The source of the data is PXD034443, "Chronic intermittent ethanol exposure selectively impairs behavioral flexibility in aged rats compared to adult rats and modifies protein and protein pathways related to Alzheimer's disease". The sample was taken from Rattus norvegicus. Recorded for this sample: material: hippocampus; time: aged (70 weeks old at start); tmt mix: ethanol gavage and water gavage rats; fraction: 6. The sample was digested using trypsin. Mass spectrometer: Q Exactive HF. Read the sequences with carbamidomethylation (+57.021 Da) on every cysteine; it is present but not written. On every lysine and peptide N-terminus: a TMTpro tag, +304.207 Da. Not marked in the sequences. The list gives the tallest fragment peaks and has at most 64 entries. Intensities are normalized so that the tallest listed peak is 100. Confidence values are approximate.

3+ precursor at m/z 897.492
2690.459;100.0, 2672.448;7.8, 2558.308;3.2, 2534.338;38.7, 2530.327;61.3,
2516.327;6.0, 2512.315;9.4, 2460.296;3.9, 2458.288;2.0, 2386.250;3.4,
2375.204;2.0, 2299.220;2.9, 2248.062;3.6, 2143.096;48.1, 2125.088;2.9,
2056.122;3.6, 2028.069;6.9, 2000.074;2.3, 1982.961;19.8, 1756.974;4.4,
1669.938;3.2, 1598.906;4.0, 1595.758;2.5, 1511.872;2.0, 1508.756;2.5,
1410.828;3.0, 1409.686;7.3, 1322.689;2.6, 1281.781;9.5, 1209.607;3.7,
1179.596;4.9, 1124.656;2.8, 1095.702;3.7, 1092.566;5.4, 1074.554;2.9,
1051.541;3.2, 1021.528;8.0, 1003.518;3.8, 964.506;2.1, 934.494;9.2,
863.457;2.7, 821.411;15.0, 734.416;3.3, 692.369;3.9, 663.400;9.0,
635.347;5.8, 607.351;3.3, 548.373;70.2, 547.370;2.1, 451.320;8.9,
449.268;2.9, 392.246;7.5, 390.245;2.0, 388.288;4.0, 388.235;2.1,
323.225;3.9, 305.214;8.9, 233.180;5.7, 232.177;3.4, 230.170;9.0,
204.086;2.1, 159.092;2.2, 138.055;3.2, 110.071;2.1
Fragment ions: 159.092 is imm. W | 305.214 is whole tag | 392.246 is b1+ | 449.268 is b2+ | 451.320 is y1+ | 548.373 is y2+ | 607.351 is a3+ | 635.347 is b3+ | 663.400 is y3+ | 692.369 is b4+ | 734.416 is int WKD | 821.411 is b5+ | 863.457 is int EWKD | 934.494 is b6+ | 1003.518 is b7-H2O+ | 1021.528 is b7+ | 1074.554 is b8-H2O+ | 1092.566 is b8+ | 1095.702 is y4+ | 1179.596 is b9+ | 1281.781 is y5+ | 1409.686 is b11+ | 1410.828 is y6+ | 1511.872 is y7+ | 1595.758 is b12+ | 1598.906 is y8+ | 1669.938 is y9+ | 1756.974 is y10+ | 2000.074 is a13+ | 2028.069 is b13+ | 2056.122 is y13+ | 2125.088 is b14-H2O+ | 2143.096 is b14+ | 2299.220 is y15+ | 2690.459 is precursor+
Candidate sequences:
1. SGWGELSASTEWKDPK (99%)
Chemical formula: C103[13C]21H191N23[15N]6O36
Calculated monoisotopic mass: 2689.4533 Da
Bond coverage: 15 of 15
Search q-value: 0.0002